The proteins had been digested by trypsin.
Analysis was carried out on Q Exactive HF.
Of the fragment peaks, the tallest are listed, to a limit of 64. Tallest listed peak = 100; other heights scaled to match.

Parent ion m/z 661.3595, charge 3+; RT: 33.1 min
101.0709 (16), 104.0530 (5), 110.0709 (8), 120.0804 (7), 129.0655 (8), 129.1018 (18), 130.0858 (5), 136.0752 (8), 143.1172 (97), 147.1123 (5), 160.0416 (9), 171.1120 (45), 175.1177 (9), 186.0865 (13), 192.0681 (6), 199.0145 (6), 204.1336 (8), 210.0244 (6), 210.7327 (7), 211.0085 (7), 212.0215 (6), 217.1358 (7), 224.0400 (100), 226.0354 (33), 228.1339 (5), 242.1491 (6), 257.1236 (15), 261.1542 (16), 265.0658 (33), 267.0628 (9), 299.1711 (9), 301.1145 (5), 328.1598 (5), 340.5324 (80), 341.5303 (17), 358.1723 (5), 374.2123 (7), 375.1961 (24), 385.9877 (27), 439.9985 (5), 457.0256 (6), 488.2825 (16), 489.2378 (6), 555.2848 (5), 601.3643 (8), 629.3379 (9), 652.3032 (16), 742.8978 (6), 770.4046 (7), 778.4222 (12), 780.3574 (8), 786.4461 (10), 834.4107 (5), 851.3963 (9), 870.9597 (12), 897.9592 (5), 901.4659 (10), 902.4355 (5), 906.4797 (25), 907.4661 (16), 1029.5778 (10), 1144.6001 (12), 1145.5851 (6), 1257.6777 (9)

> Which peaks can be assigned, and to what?
m/z 101.0709: imm(Q)
m/z 129.1018: y1-H2O+
m/z 130.0858: y1-NH3+
m/z 143.1172: a2+
m/z 147.1123: y1+
m/z 171.1120: b2+
m/z 204.1336: y2+
m/z 228.1339: internal VAG
m/z 242.1491: b3+
m/z 257.1236: internal AGQ
m/z 261.1542: y3+
m/z 299.1711: b4+
m/z 301.1145: internal DGQ
m/z 328.1598: internal AGQA
m/z 358.1723: y4-NH3+
m/z 375.1961: y4+
m/z 488.2825: y5+
m/z 601.3643: y6+
m/z 629.3379: y12++
m/z 742.8978: y14++
m/z 778.4222: y15++
m/z 786.4461: y8+
m/z 870.9597: y17++
m/z 897.9592: y18-NH3++
m/z 901.4659: y9+
m/z 906.4797: y18++
m/z 1029.5778: y10+
m/z 1144.6001: y11+
m/z 1257.6777: y12+

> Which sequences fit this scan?
AVAGQANLLDKDGQIINGGK
Est. probability: 0.99
Other candidates: none